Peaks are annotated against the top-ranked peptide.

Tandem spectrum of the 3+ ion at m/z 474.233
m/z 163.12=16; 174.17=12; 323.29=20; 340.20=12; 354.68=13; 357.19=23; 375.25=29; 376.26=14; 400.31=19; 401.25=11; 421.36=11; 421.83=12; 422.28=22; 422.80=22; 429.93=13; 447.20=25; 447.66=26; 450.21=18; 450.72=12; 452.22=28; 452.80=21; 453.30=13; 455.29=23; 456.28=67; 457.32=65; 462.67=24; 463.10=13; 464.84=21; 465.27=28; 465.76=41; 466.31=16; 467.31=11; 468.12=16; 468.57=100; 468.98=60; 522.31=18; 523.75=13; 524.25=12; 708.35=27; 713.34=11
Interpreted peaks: {"y5(2+)": 354.68, "y3-18 or b3(2+)": 357.19, "y3": 375.25, "b4(2+)": 450.21, "b1": 452.22, "parent-18(3+)": 468.57, "y4": 522.31, "b5(2+)": 523.75, "y5": 708.35, "b3": 713.34}
Possible peptides:
#1 (+304.21)-M(+15.99)FNWM(+15.99)VTR: 98%
Cleavages seen: 4 of 7; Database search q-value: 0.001; Neutral mass: 1419.677 Da

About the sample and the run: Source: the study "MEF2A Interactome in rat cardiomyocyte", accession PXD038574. Sample species: Rattus norvegicus. The sample: strain: Sprague Dawley; material: primary neonatal cardiomyocytes; treatment: anti-Flag immunoprecipitation; medium: DMEM/F12 with 10% fetal bovine serum; mixed conditions: 3 Flag-MEF2A transfected and 3 non-transfected control IPs. Proteolytic enzyme: trypsin. Run on Orbitrap Fusion, fragmented with CID. Fragment masses are of low resolution, good to about 0.5 m/z.